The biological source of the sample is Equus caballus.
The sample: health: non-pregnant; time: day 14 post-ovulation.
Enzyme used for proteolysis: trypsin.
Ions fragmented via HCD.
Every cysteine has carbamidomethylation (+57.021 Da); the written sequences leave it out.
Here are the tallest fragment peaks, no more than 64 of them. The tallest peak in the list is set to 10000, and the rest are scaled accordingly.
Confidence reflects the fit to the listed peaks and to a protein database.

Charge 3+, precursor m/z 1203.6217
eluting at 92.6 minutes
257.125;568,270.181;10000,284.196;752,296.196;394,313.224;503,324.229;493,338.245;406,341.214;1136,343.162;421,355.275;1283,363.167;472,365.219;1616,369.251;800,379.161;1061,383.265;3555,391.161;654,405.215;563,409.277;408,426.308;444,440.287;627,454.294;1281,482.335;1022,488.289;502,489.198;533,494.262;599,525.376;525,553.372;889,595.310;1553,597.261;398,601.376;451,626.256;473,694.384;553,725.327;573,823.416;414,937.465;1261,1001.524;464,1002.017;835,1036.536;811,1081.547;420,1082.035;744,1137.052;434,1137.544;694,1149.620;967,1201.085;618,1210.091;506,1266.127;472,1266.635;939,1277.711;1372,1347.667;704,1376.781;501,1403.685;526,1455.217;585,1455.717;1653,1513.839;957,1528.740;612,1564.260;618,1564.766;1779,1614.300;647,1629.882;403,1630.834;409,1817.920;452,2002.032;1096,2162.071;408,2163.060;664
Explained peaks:
270.181 b3
383.265 b4
1564.766 y26++ iso1
1455.717 y24++ iso1
365.219 y3
595.310 y5
1277.711 y11
937.465 y8
2002.032 y17
379.161 SQY internal
482.335 b5
1149.620 y10
1513.839 y13
1266.635 y21++ iso1
553.372 b6
1002.017 y17++ iso1
1036.536 y9
284.196 LVA internal
1347.667 y22++
1137.544 y19-NH3++ iso1
2163.060 y18 iso1
1614.300 b28-NH3++
1564.260 y26++
1201.085 y20-NH3++
1528.740 y25++
494.262 y4
1455.217 y24++
725.327 PFEDHV internal
257.125 QQ internal
405.215 QYL internal
694.384 y6
489.198 PFED internal
525.376 a6
1376.781 y12
626.256 PFEDH internal
1266.127 y21++
363.167 FSQ internal
1001.524 y17++
1137.052 y19-NH3++
343.162 VNE internal
1081.547 y18++
823.416 y7
2162.071 y18
Proposed sequence: GLVLVAFSQYLQQCPFEDHVKLVNEVTEFAK, 99%
Calculated monoisotopic mass: 3607.8385 Da; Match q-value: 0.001; Protein's organism: Equus caballus; Measured neutral mass: 3607.843 Da; Order taken from the database: G1-V3, S8-Q9, L11-Q13, P15-D18, F29-K31